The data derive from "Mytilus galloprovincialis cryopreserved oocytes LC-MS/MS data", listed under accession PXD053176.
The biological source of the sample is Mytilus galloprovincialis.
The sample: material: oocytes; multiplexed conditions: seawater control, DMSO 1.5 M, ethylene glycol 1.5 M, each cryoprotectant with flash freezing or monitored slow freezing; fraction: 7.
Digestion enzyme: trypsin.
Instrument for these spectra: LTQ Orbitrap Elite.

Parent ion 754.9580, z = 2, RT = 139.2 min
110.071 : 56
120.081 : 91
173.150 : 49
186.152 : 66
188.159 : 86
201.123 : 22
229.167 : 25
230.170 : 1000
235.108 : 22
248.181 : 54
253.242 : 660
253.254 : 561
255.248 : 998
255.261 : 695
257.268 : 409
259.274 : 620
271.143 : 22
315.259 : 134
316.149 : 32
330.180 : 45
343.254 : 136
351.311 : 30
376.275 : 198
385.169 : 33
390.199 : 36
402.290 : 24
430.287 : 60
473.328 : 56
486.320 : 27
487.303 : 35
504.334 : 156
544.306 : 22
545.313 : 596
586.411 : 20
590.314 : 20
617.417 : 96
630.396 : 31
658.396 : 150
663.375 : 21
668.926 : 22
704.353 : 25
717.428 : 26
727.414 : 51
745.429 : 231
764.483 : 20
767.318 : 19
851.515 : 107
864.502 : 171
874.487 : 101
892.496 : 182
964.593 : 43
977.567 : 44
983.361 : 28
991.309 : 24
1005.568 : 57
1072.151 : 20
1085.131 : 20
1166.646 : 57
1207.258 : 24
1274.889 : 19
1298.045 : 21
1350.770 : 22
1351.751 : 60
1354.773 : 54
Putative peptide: [TMT6plex]-LSDISFIQK[TMT6plex] (confident, 99%)
PTMs: a TMT 6/10/11-plex tag on the N-terminus and a TMT 6/10/11-plex tag on K9; Chemical formula: C64[13C]8H119N13[15N]2O19; Calculated mass: 1507.9016 Da; Intensity explained: 41%; Backbone bonds with an ion: 8 of 8; Protein match: Leucine-rich PPR motif-containing protein, mitochondrial (MGAL_10B060224, A0A8B6CJW3); Position in protein: 738-746
Ion assignments: {"120.08": "imm. F", "230.17": "intact tag", "315.26": "a1", "316.15": "SDI internal", "343.25": "b1", "376.28": "y1", "402.29": "a2", "430.29": "b2", "486.32": "y2-18", "487.30": "y2-17", "504.33": "y2", "545.31": "b3", "617.42": "y3", "658.40": "b4", "727.41": "b5-18", "745.43": "b5", "764.48": "y4", "851.52": "y5", "864.50": "a6", "874.49": "b6-18", "892.50": "b6", "964.59": "y6"}